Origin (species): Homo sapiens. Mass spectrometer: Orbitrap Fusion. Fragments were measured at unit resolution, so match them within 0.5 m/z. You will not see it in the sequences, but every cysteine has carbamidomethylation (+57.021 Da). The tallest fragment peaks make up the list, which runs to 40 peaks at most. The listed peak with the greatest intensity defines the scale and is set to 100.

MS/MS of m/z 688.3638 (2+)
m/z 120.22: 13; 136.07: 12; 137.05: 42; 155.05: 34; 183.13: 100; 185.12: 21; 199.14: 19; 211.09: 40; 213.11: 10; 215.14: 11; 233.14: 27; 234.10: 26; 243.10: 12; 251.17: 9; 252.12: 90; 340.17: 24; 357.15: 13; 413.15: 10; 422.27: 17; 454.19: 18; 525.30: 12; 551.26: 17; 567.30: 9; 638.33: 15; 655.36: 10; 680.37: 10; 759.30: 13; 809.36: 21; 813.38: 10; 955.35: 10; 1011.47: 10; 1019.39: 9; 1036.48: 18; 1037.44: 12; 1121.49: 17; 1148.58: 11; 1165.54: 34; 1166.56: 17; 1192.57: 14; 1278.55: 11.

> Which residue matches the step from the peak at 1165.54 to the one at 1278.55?
Observed difference: 113.01. Matching residue: leucine or isoleucine (L/I). Residue mass: 113.08.

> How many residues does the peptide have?
Its length is 12 residues.

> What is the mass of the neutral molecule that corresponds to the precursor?
From (m/z − 1.00728) × 2 we get 1374.713 Da.

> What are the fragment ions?
y1 = 155.05; y2 = 252.12; y4 = 422.27; y5 = 551.26; y6 = 680.37; y7 = 809.36; y9 = 1036.48; y10 = 1165.54; y11 = 1278.55; b2 = 211.09; b3 = 340.17; b4 = 454.19; b5 = 567.30; b9 = 1011.47; y1-H2O = 137.05; y9-NH3 = 1019.39; y10-NH3 = 1148.58; a2 = 183.13; y9 isotope = 1037.44; y10 isotope = 1166.56

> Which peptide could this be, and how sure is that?
PLENLEEEGLPK[+8.0142]
Chance of being right: 0.99
Other possibilities: -

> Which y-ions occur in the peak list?
y1, y2, y4, y5, y6, y7, y9, y10 and y11.

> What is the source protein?
26S proteasome non-ATPase regulatory subunit 6 (PSMD6, Q15008), residues 2 to 13.

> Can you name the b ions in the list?
b2, b3, b4, b5 and b9.

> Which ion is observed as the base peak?
m/z 183.13 represents a2, namely the first 2 residues (PL), charge 1+, minus CO.